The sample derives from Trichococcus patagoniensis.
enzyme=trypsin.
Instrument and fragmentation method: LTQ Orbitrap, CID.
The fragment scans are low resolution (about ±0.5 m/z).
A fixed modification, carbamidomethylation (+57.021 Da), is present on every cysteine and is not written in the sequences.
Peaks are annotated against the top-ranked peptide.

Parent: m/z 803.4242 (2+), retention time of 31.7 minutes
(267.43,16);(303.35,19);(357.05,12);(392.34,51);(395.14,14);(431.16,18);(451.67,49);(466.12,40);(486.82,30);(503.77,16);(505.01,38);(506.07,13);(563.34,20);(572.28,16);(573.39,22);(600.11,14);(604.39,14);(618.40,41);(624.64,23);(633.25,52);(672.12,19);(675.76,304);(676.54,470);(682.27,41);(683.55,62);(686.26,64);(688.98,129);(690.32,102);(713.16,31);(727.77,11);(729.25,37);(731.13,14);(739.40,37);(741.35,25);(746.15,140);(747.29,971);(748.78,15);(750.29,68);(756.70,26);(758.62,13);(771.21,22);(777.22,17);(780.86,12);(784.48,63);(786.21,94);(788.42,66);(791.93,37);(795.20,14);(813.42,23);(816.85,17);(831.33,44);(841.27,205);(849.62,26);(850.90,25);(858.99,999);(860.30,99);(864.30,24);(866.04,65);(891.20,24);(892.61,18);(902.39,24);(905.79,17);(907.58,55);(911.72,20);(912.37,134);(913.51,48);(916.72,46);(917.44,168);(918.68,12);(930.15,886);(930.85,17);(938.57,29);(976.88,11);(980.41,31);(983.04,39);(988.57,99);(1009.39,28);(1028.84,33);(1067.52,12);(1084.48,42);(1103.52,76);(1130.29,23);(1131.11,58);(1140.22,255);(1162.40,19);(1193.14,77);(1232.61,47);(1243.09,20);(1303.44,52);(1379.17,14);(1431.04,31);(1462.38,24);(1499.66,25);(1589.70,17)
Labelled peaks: 466.12 [y3 +YQR], 676.54 [y5 +PL], 747.29 [y6 +A], 860.30 [y7 +I], 917.44 [y8 +G], 988.57 [y9 +A], 1103.52 [y10 +D], 1232.61 [y11 +E], 690.32 [y12(2+) +M(ox)], 688.98 [b6], 746.15 [b7 +G], 858.99 [b8 +I], 930.15 [b9 +A], 1140.22 [b11 +PL], 1303.44 [b12 +Y], 729.25 [y6-H2O], 841.27 [b8-H2O], 912.37 [b9-H2O], 1009.39 [b10-H2O], 831.33 [a8], 902.39 [a9], 913.51 [b9-H2O 13C]
Possible peptides:
- ILM(ox)EDAGIAPLYQR - 0.99
Molecular formula: C71H116N18O22S
Backbone bonds with an ion: 10 of 13
Source protein: Oligopeptide transport system substrate-binding protein (C8U37_10833, A0A2T5IKW5)
Residues: 509-522